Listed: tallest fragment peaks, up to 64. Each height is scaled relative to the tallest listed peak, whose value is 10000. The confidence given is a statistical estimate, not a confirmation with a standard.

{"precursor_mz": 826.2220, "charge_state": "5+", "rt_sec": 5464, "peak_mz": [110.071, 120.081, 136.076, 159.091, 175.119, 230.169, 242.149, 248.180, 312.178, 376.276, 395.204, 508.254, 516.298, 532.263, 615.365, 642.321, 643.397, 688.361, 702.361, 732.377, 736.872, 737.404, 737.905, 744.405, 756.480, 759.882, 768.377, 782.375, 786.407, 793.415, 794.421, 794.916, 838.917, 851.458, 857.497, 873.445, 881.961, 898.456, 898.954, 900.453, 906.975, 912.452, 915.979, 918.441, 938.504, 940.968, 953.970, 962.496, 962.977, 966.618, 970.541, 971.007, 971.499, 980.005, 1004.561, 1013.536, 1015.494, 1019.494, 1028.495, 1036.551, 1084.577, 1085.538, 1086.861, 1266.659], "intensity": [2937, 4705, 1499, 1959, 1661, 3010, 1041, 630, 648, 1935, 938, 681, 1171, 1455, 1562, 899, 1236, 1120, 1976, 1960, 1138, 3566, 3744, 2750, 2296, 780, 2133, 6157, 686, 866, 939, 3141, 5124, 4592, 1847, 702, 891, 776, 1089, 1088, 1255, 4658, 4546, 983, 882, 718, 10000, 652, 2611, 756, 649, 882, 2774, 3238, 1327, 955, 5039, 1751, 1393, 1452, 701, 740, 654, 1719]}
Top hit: (+229.16)-AAGSVELFFDHC(+57.02)LFTMLQELDK(+229.16)TPGESLHGYR
Confidence in the match: high, 99%
Also possible: none
PTMs: a TMT 6/10/11-plex tag on the N-terminus, carbamidomethylation on C12 and a TMT 6/10/11-plex tag on K22
Formula: C180[13C]8H286N44[15N]2O54S2
Calculated monoisotopic mass: 4126.0698 Da
Explained intensity: 78%
Bonds covered: 23 of 31
Protein: Transmembrane protein 214 (Tmem214, Q8BM55)
Protein positions: 189-220
Protein's organism: Mus musculus
Precursor neutral mass: 4126.074 Da
Identified fragments: 175.12 y1 +R | 395.20 y3 +GY | 532.26 y4 +H | 732.38 y6 +SL | 918.44 y8 +GE | 1015.49 y9 +P | 508.25 y9^2 | 737.40 y11^2 +K(+229.16)T | 794.92 y12^2 +D | 851.46 y13^2 +L | 915.98 y14^2 +E | 980.01 y15^2 +Q | 1036.55 y16^2 +L | 516.30 b4 | 615.37 b5 +V | 744.41 b6 +E | 857.50 b7 +L | 1004.56 b8 +F | 1266.66 b10 +FD | 702.36 b11^2 +H | 782.38 b12^2 +C(+57.02) | 838.92 b13^2 +L | 912.45 b14^2 +F | 962.98 b15^2 +T | 1028.50 b16^2 +M | 786.41 y12-17^2 | 906.98 y14-18^2 | 971.01 y15-18^2 | 971.50 y15-17^2 | 953.97 b15-18^2 | 1019.49 b16-18^2 | 242.15 int LQ | 110.07 H immonium | 120.08 F immonium | 136.08 Y immonium | 230.17 whole tag | 737.91 y11^2 M+1

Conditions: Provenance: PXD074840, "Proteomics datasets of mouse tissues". This sample is of Mus musculus origin. Conditions of this sample: strain: C57BL/6N; sex: male and female mixed in TMT set. Protease: trypsin. For these measurements the instrument was Orbitrap Exploris 240 and fragmentation was done by HCD.